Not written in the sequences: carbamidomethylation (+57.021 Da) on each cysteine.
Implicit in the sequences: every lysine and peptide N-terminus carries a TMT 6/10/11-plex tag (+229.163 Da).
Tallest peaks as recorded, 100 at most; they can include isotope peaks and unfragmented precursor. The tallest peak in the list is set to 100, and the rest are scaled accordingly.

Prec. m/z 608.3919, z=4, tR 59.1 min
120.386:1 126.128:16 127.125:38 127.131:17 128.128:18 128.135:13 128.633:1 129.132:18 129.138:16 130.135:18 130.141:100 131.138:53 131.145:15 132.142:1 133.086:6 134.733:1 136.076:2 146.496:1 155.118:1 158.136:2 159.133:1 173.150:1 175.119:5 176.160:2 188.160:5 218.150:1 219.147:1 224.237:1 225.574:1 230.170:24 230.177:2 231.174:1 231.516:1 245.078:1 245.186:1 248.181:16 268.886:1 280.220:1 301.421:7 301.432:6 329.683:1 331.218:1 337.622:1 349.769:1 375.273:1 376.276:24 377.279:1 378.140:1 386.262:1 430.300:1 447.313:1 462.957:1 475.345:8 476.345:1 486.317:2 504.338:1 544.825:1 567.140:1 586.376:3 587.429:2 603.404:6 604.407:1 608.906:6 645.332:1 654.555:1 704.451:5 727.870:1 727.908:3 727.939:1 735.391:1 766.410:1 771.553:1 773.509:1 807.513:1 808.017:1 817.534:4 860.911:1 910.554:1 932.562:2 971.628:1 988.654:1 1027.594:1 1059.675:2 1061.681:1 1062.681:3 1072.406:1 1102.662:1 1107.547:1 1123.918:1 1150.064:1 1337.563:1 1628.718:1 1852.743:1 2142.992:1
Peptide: KLAAEKGIDLTQVK
Assignment confidence: 99%
PTMs: only the fixed ones
Formula: C99[13C]16H200N22[15N]4O29
Precursor mass error: -0.3 ppm
Share of listed intensity explained: 79%
Bonds covered: 10 of 13
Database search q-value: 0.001
From protein: Dihydrolipoyllysine-residue acetyltransferase component of pyruvate dehydrogenase complex, mitochondrial (Dlat, Q8BMF4)
Explained peaks: [(376.276, "y(1)"), (475.345, "y(2)"), (603.404, "y(3)"), (704.451, "y(4)"), (817.534, "y(5)"), (932.562, "y(6)"), (1102.662, "y(8)"), (587.429, "b(1)"), (771.553, "b(3)"), (971.628, "b(5)"), (486.317, "b(5)^2+"), (807.513, "b(9)^2+"), (586.376, "y(3)-NH3"), (230.170, "cleaved tag"), (126.128, "reporter"), (127.125, "reporter"), (127.131, "reporter"), (128.128, "reporter"), (128.135, "reporter"), (129.132, "reporter"), (129.138, "reporter"), (130.135, "reporter"), (130.141, "reporter"), (131.138, "reporter"), (131.145, "reporter"), (132.142, "reporter isotope"), (231.174, "cleaved tag isotope"), (377.279, "y(1) isotope"), (476.345, "y(2) isotope"), (604.407, "y(3) isotope"), (808.017, "b(9)^2+ isotope")]

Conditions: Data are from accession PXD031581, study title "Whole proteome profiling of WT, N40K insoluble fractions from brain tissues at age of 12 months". Sample organism: Mus musculus. Conditions of this sample: run type: fraction series; material: hippocampus; time: 12 months of age; extract: RIPA-insoluble fraction (8 M urea, 2% SDS); tmt mix: wild type and N40K transgenic; fraction: 32. The proteins had been digested by trypsin. Instrument: Q Exactive HF (fragmentation by HCD).